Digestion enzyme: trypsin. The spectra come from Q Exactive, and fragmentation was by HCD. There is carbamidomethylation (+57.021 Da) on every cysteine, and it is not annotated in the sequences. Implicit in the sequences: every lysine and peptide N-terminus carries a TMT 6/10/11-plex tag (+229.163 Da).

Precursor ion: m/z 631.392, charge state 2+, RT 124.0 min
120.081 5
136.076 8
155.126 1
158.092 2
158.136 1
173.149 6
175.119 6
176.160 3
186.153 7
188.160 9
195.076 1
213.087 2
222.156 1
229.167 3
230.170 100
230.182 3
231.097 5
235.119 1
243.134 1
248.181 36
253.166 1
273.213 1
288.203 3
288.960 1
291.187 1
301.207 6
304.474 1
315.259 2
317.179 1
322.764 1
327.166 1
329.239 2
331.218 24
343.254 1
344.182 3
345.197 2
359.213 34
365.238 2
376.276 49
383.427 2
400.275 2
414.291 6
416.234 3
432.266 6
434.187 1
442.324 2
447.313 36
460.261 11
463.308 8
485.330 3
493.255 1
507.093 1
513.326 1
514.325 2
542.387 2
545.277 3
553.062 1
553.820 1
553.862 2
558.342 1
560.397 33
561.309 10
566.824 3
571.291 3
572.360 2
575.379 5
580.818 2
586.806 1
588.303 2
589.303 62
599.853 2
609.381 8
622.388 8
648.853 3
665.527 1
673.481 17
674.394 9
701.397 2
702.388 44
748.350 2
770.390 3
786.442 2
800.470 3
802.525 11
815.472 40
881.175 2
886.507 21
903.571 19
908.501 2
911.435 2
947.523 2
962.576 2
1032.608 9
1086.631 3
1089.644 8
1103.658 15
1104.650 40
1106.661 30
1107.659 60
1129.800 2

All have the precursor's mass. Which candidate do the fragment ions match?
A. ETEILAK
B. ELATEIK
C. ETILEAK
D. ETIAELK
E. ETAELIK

Selected: A, ETEILAK. In terms of matched b and y ions, the counts are 12 for A, 4 for B, 8 for C, 6 for D and 6 for E.

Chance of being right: 0.99
Ions assigned: 213.087 -> TE-H2O internal, 230.170 -> cleaved tag, 231.097 -> TE internal, 243.134 -> EI internal, 331.218 -> a1, 344.182 -> TEI internal, 359.213 -> b1, 376.276 -> y1, 432.266 -> a2, 447.313 -> y2, 460.261 -> b2, 542.387 -> y3-H2O, 560.397 -> y3, 561.309 -> a3, 571.291 -> b3-H2O, 589.303 -> b3, 622.388 -> parent-H2O²⁺, 673.481 -> y4, 674.394 -> a4, 702.388 -> b4, 802.525 -> y5, 815.472 -> b5, 886.507 -> b6, 903.571 -> y6